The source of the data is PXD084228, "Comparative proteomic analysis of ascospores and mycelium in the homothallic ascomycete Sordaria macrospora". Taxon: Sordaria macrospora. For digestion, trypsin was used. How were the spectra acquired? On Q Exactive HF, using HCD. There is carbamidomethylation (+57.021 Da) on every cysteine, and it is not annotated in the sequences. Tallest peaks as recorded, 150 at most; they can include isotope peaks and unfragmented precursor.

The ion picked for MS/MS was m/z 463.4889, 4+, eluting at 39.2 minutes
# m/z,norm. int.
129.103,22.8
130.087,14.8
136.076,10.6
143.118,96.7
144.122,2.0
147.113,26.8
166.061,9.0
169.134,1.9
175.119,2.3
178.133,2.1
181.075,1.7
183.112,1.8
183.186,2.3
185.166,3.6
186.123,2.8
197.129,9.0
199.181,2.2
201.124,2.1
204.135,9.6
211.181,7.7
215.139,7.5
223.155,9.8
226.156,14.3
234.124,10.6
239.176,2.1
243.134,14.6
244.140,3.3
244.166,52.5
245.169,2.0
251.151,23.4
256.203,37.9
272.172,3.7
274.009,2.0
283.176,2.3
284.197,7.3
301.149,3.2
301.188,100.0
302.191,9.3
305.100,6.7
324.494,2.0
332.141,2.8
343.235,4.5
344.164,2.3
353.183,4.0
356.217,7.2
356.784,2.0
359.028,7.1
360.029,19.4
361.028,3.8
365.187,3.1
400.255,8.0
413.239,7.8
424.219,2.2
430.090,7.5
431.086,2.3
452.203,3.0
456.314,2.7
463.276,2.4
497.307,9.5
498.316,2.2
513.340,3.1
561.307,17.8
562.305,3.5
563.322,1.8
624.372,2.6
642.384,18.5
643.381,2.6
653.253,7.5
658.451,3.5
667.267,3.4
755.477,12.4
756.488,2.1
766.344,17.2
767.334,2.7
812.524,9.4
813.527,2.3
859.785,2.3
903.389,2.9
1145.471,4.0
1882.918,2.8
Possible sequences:
- LHGDDEVHLYTDLVPK, near certain
PTMs: none; Mass error: +2.9 ppm; Matched intensity: 27%; Bond coverage: 8 of 15; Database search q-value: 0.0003; Protein match: Arginase (SMACR_03556, A0A8S9A3X1); Taxon: Sordaria macrospora; Neutral mass: 1849.926 Da; Residues the ladder does not order: L1-H2, G3-E6, L9-D12
Annotation: 129.103 y1-18, 130.087 y1-17, 136.076 Y immonium, 147.113 y1, 223.155 a2, 226.156 y2-18, 244.166 y2, 245.169 y2 13C, 251.151 b2, 343.235 y3, 452.203 b8^2, 456.314 y4, 667.267 b6, 766.344 b7, 903.389 b8